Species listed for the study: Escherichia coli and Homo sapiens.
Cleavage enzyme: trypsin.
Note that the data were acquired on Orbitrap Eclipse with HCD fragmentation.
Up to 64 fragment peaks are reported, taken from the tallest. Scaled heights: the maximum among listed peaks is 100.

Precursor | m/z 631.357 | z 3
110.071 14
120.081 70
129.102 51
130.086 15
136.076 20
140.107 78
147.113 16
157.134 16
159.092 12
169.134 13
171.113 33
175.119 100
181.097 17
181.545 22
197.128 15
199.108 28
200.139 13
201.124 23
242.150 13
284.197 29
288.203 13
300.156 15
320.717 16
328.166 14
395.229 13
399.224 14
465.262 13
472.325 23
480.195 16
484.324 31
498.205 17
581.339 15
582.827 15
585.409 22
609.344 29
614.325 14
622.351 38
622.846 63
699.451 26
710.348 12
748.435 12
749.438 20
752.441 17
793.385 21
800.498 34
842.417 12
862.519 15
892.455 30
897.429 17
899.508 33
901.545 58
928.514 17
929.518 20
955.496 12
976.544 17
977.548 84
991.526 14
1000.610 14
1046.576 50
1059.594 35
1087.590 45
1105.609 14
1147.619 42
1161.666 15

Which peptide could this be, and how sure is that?
- FKGPFTDVVTTNLK(prop)LR | 0.90

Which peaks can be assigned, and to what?
m/z 175.119: y1
m/z 288.203: y2
m/z 472.325: y3
m/z 585.409: y4
m/z 699.451: y5
m/z 800.498: y6
m/z 901.545: y7
m/z 1000.610: y8
m/z 793.385: b7
m/z 892.455: b8
m/z 991.526: b9
m/z 120.081: immonium F

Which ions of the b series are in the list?
b7, b8 and b9.

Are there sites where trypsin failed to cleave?
Yes, 1: after K2.